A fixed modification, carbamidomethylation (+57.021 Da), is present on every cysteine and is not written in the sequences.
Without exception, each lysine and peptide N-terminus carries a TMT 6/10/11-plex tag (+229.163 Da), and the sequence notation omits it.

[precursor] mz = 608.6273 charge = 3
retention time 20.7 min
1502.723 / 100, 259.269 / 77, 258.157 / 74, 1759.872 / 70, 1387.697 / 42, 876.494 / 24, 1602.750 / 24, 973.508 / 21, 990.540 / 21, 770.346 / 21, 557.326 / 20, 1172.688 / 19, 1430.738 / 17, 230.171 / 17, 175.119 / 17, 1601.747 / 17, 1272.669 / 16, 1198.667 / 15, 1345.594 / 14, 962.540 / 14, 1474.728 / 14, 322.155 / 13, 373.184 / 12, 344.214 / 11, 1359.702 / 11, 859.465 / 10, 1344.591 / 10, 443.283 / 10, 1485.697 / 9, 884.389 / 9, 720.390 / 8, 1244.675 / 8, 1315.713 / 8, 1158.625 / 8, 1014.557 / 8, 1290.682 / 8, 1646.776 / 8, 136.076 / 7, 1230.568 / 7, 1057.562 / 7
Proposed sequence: NVNYRNPANDDM[Oxidation]R
Confidence: 99%
Elemental formula: C71[13C]4H119N24[15N]O26S
Monoisotopic mass: 1822.8583 Da
Mass error: +1.0 ppm
Bonds covered: 11 of 12
Taxon: Bacillus subtilis
Observed mass: 1822.860 Da
Peak assignments: {"175.119": "y1", "322.155": "y2", "344.214": "b1", "443.283": "b2", "557.326": "b3", "720.390": "b4", "876.494": "b5", "990.540": "b6", "1158.625": "b8", "1272.669": "b9", "1387.697": "b10", "1502.723": "b11", "258.157": "y2-CH4SO", "373.184": "y3-CH4SO", "770.346": "y7-CH4SO", "884.389": "y8-CH4SO", "859.465": "b5-NH3", "973.508": "b6-NH3", "1485.697": "b11-NH3", "962.540": "a6", "1244.675": "a9", "1359.702": "a10", "1474.728": "a11", "136.076": "imm(Y)", "230.171": "intact tag"}

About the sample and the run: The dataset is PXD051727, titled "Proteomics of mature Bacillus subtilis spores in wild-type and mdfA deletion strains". The analysed material came from Bacillus subtilis PY79. Conditions of this sample: strain: PY79; material: mature spores; extract: high pH reversed-phase peptide fraction; fraction: 2. Protease used: trypsin. For these measurements the instrument was Orbitrap Fusion.